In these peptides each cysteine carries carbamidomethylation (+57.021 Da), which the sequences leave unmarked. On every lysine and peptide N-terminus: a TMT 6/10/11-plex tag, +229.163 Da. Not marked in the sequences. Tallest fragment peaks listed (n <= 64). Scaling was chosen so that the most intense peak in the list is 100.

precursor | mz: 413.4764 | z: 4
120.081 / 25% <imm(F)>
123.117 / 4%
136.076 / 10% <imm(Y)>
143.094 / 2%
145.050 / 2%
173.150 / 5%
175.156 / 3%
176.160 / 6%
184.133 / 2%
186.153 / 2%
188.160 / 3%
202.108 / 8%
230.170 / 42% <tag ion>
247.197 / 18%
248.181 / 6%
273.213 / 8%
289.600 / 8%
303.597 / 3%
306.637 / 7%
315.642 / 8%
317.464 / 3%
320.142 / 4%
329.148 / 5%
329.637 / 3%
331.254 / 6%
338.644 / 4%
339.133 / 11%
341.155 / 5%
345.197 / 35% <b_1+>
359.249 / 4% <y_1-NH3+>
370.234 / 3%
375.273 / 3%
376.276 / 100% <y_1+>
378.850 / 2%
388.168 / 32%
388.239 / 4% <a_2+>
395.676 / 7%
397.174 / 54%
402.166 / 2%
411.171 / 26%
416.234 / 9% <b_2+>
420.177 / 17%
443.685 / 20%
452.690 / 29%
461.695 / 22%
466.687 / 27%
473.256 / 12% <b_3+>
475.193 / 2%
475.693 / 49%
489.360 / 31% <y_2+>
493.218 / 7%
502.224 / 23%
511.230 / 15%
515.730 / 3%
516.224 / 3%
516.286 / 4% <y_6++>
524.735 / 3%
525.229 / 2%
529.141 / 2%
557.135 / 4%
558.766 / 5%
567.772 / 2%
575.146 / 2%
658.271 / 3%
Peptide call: DAGFYEVILK, carrying a calcium ion in place of two protons (+37.947 Da) at an undetermined site, probability 0.90
Organism: Mus musculus

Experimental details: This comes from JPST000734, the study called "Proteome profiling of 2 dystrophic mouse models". The sample under study is from Mus musculus. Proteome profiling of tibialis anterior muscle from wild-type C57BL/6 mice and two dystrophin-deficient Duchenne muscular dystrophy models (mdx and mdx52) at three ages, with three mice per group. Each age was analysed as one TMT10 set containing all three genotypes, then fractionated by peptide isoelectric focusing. Sample details: strain: C57BL/6 background; material: tibialis anterior muscle; health: mixed: healthy and Duchenne muscular dystrophy models; multiplexed genotypes: wild type, mdx, mdx52 (3 mice each); fraction: IEF fraction 33. The digest was prepared with trypsin. Fragmentation was carried out by HCD, with Q Exactive as the instrument.